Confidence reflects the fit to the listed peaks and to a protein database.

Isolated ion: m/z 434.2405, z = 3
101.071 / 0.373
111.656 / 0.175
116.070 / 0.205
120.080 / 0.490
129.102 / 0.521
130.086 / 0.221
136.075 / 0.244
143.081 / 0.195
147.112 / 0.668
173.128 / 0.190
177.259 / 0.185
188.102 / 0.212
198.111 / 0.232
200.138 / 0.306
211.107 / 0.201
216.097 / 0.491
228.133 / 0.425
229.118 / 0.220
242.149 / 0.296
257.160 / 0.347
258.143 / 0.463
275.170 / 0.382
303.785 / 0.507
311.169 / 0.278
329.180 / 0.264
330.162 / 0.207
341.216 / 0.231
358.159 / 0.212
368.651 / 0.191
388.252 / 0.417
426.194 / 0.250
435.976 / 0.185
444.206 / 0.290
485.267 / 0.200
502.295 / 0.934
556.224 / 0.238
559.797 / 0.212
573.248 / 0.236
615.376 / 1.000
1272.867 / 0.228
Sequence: NTLDEILNLQK (very high, 99%)
Chemical formula: C56H97N15O20
Calculated monoisotopic mass: 1299.7034 Da
Bonds covered: 9 of 10
Observed mass: 1299.700 Da
Stretches of unproven order: N1-T2
Labelled peaks:
- imm(Q), 101.071
- y1-H2O, 129.102
- y1-NH3, 130.086
- y1, 147.112
- a2, 188.102
- LN-CO internal, 200.138
- b2, 216.097
- LN internal, 228.133
- LD internal, 229.118
- LQ internal, 242.149
- y2-H2O, 257.160
- y2-NH3, 258.143
- y2, 275.170
- b3-H2O, 311.169
- b3, 329.180
- TLD internal, 330.162
- ILN internal, 341.216
- LDE internal, 358.159
- y3, 388.252
- b4-H2O, 426.194
- b4, 444.206
- y4-NH3, 485.267
- y4, 502.295
- b5-NH3, 556.224
- b5, 573.248
- y5, 615.376

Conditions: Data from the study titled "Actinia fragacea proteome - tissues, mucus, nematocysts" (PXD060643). The sample analysed here came from Actinia fragacea. The sample: extract: SDT buffer protein extract, trypsin digest. Enzyme: trypsin. Which instrument and fragmentation? Q Exactive HF and HCD.